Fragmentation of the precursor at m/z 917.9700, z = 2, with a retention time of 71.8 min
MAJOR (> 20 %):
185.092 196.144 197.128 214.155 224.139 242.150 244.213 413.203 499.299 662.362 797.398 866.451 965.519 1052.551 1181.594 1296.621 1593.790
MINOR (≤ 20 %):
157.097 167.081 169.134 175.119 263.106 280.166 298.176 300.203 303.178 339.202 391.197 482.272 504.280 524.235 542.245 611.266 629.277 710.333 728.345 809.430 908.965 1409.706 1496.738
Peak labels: 175.119 y1 +R, 303.178 y2 +Q, 499.299 y4 +PV, 662.362 y5 +Y, 809.430 y6 +F, 866.451 y7 +G, 965.519 y8 +V, 1052.551 y9 +S, 1181.594 y10 +E, 1296.621 y11 +D, 1409.706 y12 +L, 1496.738 y13 +S, 1593.790 y14 +P, 797.398 y14^2, 242.150 b2 +QL, 339.202 b3 +P, 482.272 y4-NH3, 224.139 b2-H2O, 214.155 a2, 908.965 precursor-H2O^2, 157.097 int(VG), 167.081 int(PS-H2O), 169.134 int(PV-CO), 185.092 int(PS), 197.128 int(PV), 280.166 int(LPS-H2O), 298.176 int(LPS), 391.197 int(SVGF), 413.203 int(PSLD), 542.245 int(PSLDE), 629.277 int(PSLDES)
Ranked matches:
#1 QLPSLDESVGFYPVQR (0.99)
Molecular formula: C83H127N21O26
Calculated monoisotopic mass: 1833.9261 Da
Precursor mass error: -0.4 ppm
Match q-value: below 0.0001
Protein: Uncharacterized protein (EHI_180410, C4M290)
Taxon: Entamoeba histolytica
Stretches of unproven order: Q1-L2, P13-V14

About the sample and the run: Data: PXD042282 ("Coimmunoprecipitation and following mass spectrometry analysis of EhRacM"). The sample was taken from Entamoeba histolytica HM-1:IMSS. Peptides were generated by digestion with trypsin. Acquisition was done on Orbitrap Fusion Lumos.